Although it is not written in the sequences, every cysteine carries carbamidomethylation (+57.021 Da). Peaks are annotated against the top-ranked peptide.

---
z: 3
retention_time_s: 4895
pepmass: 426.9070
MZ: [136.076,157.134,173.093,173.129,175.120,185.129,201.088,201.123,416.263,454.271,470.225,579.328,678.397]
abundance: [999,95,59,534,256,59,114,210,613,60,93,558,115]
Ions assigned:
  175.120 y1 +R
  416.263 y4 +GAL
  579.328 y5 +Y
  678.397 y6 +V
  201.123 b2 +SL
  470.225 b5-H2O
  173.129 a2
  157.134 int(LA-CO)
  173.093 int(AE-CO)
  185.129 int(LA)
  201.088 int(AE)
  136.076 immonium Y
Proposed sequence: SLAESIVYGALR
Reliability: uncertain
Could also be: SIAESIVYGALR [uncertain]
Observed mass: 1277.699 Da

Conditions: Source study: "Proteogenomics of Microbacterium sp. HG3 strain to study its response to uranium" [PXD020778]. The sample originates from Microbacterium sp. Sample details: strain: HG3. Peptides were generated by digestion with trypsin. Data were collected on Q Exactive HF.